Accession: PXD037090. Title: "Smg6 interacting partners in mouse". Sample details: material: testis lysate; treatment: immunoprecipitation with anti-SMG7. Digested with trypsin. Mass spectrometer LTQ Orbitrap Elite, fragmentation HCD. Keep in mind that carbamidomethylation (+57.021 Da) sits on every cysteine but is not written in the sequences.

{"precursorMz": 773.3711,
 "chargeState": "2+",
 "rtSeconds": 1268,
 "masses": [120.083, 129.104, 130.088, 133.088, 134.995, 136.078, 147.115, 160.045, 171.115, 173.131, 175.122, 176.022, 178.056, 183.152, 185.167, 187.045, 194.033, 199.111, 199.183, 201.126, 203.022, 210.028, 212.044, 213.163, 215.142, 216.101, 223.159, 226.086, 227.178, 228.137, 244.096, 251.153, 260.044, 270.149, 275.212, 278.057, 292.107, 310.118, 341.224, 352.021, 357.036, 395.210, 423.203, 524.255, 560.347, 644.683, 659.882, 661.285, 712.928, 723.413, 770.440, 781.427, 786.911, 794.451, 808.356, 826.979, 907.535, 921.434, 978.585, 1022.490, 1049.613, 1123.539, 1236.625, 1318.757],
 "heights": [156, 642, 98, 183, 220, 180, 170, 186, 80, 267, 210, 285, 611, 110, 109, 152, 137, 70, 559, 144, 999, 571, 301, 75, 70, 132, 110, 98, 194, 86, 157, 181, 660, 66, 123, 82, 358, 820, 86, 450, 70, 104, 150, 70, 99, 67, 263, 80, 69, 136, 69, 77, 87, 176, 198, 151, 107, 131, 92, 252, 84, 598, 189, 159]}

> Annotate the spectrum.
Imm-F 120.083
Imm-Y 136.078
y1 175.122
b3-H2O 292.107
b3 310.118
a4 395.210
b4 423.203
b5 524.255
y4 661.285
y5 808.356
y6 921.434
y7 1022.490
y8 1123.539
y9 1236.625

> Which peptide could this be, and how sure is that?
1. GDHLTTIFYYCR - highly likely